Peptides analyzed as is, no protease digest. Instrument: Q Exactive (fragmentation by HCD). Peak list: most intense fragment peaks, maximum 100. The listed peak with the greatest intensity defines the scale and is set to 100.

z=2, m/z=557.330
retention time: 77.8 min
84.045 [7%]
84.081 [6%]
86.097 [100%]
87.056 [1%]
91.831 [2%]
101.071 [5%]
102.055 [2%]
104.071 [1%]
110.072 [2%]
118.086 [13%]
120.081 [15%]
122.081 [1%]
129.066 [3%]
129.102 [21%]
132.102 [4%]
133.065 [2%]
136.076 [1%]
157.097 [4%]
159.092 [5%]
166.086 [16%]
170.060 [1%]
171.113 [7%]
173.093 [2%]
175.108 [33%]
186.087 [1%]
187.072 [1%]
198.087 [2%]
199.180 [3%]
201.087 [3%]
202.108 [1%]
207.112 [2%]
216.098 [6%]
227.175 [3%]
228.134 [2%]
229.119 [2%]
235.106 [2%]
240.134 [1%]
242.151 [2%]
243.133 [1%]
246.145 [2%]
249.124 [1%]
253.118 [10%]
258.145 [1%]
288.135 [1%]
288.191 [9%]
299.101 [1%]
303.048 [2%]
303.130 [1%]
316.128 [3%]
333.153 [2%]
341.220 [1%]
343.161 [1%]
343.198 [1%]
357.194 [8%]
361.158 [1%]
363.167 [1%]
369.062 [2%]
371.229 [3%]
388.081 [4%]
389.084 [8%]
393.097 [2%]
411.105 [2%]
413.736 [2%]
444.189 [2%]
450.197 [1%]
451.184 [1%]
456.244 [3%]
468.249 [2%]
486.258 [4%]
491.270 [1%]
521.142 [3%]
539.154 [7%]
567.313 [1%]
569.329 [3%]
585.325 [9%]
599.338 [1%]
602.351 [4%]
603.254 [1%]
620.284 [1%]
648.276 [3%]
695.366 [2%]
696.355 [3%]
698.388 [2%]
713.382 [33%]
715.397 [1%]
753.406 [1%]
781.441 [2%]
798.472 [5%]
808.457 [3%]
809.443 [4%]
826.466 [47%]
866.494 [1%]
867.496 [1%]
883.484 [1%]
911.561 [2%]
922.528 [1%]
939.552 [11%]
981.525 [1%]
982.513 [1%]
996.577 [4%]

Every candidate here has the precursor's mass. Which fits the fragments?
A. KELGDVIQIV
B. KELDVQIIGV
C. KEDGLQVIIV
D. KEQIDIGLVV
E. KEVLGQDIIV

B = KELDVQIIGV. Matched b and y fragment ions: 5 for A, 13 for B, 4 for C, 3 for D and 4 for E.

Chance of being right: 0.99
What each peak is:
84.045 → E-H2O immonium
84.081 → K-NH3 immonium
86.097 → L/I immonium
101.071 → Q immonium
102.055 → E immonium
118.086 → y1
157.097 → y2-H2O
171.113 → internal IG
175.108 → y2
199.180 → internal II-CO
227.175 → internal II
228.134 → internal VQ
229.119 → internal LD
240.134 → b2-H2O
242.151 → internal QI
243.133 → internal EL
258.145 → b2
288.191 → y3
341.220 → internal VQI
343.161 → internal DVQ
357.194 → b6^2
371.229 → b3
413.736 → b7^2
456.244 → internal LDVQ
468.249 → b4-H2O
486.258 → b4
567.313 → b5-H2O
585.325 → b5
695.366 → b6-H2O
696.355 → b6-NH3
713.382 → b6
798.472 → a7
808.457 → b7-H2O
809.443 → b7-NH3
826.466 → b7
911.561 → a8
922.528 → b8-NH3
939.552 → b8
996.577 → b9